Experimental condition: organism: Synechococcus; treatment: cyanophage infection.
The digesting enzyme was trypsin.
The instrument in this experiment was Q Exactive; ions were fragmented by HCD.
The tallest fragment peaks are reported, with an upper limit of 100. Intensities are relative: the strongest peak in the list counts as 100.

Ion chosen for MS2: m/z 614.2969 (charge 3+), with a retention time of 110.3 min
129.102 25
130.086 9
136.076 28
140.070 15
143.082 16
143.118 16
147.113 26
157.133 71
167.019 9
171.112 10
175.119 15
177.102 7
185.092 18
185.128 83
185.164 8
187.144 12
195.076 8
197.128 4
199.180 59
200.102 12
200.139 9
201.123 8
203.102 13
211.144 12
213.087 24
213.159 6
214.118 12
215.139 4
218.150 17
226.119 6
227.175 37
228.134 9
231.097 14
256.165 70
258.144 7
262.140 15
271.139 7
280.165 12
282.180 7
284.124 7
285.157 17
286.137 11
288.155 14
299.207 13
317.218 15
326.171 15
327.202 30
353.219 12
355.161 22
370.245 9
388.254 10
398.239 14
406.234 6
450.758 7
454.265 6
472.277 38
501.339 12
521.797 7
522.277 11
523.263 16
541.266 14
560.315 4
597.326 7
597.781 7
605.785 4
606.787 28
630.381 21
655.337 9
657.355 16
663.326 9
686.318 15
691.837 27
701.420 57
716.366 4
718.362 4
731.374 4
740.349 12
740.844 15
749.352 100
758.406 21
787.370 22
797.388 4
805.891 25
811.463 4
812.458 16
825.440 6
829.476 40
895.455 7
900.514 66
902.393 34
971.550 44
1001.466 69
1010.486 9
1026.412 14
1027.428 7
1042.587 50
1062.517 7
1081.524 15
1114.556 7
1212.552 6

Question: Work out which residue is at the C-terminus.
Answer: Lysine, symbol K.

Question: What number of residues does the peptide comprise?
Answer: Number of residues: 17.

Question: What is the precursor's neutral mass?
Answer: From (m/z − 1.00728) × 3 we get 1839.869 Da.

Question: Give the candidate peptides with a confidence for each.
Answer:
1. ETLN(deam)GLMADHTGQPLDK [secure]

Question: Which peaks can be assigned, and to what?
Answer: 147.113 -> y1; 262.140 -> y2; 472.277 -> y4; 657.355 -> y6; 758.406 -> y7; 895.455 -> y8; 1010.486 -> y9; 1081.524 -> y10; 541.266 -> y10++; 1212.552 -> y11; 606.787 -> y11++; 663.326 -> y12++; 691.837 -> y13++; 749.352 -> y14++; 805.891 -> y15++; 231.097 -> b2; 129.102 -> y1-H2O; 130.086 -> y1-NH3; 454.265 -> y4-H2O; 597.781 -> y11-H2O++; 740.349 -> y14-H2O++; 740.844 -> y14-NH3++; 797.388 -> y15-NH3++; 213.087 -> b2-H2O; 326.171 -> b3-H2O; 203.102 -> a2; 286.137 -> int LN(deam)G

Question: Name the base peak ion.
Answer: At m/z 749.352 the ion is y14++, which denotes the last 14 residues (NGLMADHTGQPLDK), charge 2+.

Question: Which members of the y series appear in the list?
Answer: y1, y2, y4, y6, y7, y8, y9, y10, y11, y12, y13, y14 and y15.